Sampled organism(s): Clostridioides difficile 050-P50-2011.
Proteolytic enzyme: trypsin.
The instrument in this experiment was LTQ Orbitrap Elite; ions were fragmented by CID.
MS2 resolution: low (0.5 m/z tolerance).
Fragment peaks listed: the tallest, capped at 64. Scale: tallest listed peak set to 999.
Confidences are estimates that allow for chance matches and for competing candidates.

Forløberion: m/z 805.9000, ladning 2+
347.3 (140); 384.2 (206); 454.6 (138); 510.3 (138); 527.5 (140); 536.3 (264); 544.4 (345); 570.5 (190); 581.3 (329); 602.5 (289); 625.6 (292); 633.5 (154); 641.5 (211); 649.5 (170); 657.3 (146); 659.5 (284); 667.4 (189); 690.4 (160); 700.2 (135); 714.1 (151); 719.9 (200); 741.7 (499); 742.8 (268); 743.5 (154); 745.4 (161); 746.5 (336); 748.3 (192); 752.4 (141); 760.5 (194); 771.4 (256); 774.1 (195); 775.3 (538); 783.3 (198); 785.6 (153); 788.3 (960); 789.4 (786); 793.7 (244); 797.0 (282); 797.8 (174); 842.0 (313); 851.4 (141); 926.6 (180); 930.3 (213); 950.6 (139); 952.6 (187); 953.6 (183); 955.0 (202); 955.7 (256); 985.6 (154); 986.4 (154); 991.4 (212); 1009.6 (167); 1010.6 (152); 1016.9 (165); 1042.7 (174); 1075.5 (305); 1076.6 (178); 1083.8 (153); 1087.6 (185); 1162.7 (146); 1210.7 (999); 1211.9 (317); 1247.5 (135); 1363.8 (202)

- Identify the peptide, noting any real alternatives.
  DIM(ox)ILGSSELSNSTK - 0.98

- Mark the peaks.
  - 536.3: y5
- 602.5: b5
- 641.5: b6-H2O
- 649.5: y6
- 659.5: b6
- 746.5: b7
- 760.5: y7-H2O
- 797.0: parent-H2O++
- 952.6: y9
- 1009.6: y10
- 1075.5: b10
- 1076.6: b10 isotope
- 1162.7: b11
- 1363.8: b13

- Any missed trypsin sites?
  Missed cleavages: none.

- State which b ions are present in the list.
  b5, b6, b7, b10, b11 and b13.

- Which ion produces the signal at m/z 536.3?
  What appears at m/z 536.3 is y5, namely the last 5 residues (SNSTK), charge 1+.

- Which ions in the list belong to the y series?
  y5, y6, y9 and y10.